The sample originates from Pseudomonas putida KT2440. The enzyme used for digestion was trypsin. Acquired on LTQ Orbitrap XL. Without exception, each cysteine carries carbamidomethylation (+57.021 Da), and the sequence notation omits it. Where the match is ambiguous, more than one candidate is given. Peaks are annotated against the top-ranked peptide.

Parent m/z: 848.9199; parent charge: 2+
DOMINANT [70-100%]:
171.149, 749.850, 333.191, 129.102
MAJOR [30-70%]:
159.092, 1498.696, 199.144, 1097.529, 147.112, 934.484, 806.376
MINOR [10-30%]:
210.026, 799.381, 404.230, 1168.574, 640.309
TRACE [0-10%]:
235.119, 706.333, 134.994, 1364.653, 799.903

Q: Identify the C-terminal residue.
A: Lysine, K.

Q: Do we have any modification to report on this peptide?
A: No, nothing to report.

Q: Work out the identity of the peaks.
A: 129.10 is y1-H2O+; 147.11 is y1+; 159.09 is imm(W); 171.15 is a2+; 199.14 is b2+; 333.19 is y2+; 404.23 is y3+; 640.31 is y10-NH3++; 706.33 is y11++; 749.85 is y12++; 799.38 is y13++; 806.38 is y6+; 934.48 is y7+; 1097.53 is y8+; 1168.57 is y9+; 1364.65 is b12+; 1498.70 is y12+

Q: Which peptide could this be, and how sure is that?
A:
  VVSDQAYKESWAWK: near certain, 99%

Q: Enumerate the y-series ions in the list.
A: y1, y2, y3, y6, y7, y8, y9, y11, y12 and y13.